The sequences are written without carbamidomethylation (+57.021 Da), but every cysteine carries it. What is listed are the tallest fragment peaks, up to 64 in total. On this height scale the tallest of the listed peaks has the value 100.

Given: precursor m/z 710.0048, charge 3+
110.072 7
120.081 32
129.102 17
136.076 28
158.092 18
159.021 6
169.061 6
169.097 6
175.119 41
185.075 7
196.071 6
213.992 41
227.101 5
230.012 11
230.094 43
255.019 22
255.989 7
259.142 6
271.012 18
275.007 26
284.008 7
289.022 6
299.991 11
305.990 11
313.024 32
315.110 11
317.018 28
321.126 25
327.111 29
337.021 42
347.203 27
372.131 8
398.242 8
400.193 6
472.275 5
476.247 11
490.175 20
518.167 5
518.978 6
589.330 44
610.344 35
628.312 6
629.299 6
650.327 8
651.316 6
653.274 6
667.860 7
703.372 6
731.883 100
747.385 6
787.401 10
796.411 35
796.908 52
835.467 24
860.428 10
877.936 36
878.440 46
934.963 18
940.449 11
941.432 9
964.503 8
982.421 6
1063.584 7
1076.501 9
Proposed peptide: CVNYEGADRVEFVIETAR (prob. 0.99)
Share of listed intensity explained: 51%
Backbone bonds with an ion: 14 of 17
Protein: Interferon regulatory factor 2-binding protein 2 (IRF2BP2, Q7Z5L9)
Species: Homo sapiens
Measured neutral mass: 2126.993 Da
Marked peaks: 120.081 = imm. F | 136.076 = imm. Y | 158.092 = y1-NH3 | 175.119 = y1 | 347.203 = y3 | 400.193 = internal-GADR | 476.247 = y4 | 589.330 = y5 | 610.344 = y10 2+ | 667.860 = y11 2+ | 703.372 = y12 2+ | 731.883 = y13 2+ | 787.401 = y14-H2O 2+ | 796.411 = y14 2+ | 796.908 = y14 2+ M+1 | 835.467 = y7 | 877.936 = y15 2+ | 878.440 = y15 2+ M+1 | 934.963 = y16 2+ | 964.503 = y8 | 1063.584 = y9

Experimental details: This sample is of Homo sapiens origin. The experiment used HCD for fragmentation.